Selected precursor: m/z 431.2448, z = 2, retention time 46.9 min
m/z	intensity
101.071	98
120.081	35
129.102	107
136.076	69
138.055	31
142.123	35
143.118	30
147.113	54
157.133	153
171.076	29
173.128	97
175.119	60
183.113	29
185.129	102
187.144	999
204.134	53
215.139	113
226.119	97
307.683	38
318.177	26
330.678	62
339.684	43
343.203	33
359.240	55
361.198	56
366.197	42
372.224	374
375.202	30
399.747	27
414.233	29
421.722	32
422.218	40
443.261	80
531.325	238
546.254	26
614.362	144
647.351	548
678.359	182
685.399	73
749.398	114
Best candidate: TIGFAPQK
Conf.: secure, 99%
Mods: none
Molecular formula: C40H64N10O11
Calculated monoisotopic mass: 860.4756 Da
Cleavages seen: 4 of 7
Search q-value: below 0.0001
Precursor neutral mass: 860.475 Da
Order not fixed by the main ion series: T1-I2, G3-F4, P6-Q7
Fragment matches: a(2) = 187.144, y(6) = 647.351, y(3) = 372.224, b(2) = 215.139, y(1)-18 = 129.102, Q immonium = 101.071, PQ internal = 226.119, y(4) = 443.261, y(1) = 147.113, F immonium = 120.081

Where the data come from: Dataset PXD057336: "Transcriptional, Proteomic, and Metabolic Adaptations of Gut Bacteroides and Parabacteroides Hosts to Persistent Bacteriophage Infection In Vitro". Proteolytic enzyme: trypsin. Fragmentation by HCD; spectra measured on Orbitrap Exploris 480.